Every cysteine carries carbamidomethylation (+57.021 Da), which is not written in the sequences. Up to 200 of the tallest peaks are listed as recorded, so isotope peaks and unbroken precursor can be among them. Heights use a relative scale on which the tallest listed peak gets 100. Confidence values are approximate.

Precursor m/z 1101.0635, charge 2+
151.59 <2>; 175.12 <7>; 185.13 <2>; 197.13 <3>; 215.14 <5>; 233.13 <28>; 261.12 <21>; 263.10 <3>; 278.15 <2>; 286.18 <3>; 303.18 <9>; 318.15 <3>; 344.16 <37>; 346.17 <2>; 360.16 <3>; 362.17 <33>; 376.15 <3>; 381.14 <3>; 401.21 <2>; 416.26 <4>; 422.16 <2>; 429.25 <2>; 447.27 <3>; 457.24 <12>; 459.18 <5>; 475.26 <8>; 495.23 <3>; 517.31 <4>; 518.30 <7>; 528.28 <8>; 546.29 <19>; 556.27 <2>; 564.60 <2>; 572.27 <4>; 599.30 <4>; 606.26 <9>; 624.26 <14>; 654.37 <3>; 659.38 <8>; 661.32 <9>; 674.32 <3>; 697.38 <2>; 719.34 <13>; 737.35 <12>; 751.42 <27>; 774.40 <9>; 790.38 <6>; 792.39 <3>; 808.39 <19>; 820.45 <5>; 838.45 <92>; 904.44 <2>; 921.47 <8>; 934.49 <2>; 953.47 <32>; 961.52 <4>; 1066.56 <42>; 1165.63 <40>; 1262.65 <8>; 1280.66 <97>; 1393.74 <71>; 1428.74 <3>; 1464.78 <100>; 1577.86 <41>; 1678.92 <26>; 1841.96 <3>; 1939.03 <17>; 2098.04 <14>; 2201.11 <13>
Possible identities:
- FDPYTLAIDVLDSPHTIQR: confident
Elemental formula: C100H153N25O31
Bond coverage: 17 of 18
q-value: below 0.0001
From protein: Tyrosine 3-monooxygenase (Th, P04177)
Observed mass: 2200.112 Da
Ions assigned: 175.12 is y1, 185.13 is int(LA), 197.13 is int(TL-H2O), 215.14 is int(TL), 233.13 is int(PY-CO), 261.12 is int(PY), 263.10 is b2, 286.18 is int(TLA), 303.18 is y2, 344.16 is int(PYT-H2O), 360.16 is b3, 362.17 is int(PYT), 376.15 is int(DPY), 416.26 is y3, 475.26 is int(PYTL), 517.31 is y4, 546.29 is int(PYTLA), 606.26 is b5-H2O, 624.26 is b5, 654.37 is y5, 659.38 is int(PYTLAI), 697.38 is y12^2+, 719.34 is b6-H2O, 737.35 is b6, 751.42 is y6, 790.38 is b7-H2O, 808.39 is b7, 820.45 is y7-H2O, 838.45 is y7, 921.47 is b8, 953.47 is y8, 1066.56 is y9, 1165.63 is y10, 1262.65 is y11-H2O, 1280.66 is y11, 1393.74 is y12, 1464.78 is y13, 1577.86 is y14, 1678.92 is y15, 1841.96 is y16, 1939.03 is y17

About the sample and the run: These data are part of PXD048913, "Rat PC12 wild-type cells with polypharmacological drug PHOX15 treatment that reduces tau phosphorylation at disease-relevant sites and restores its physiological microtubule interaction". This sample is of Rattus norvegicus origin. Digested with trypsin. MS instrument: Q Exactive.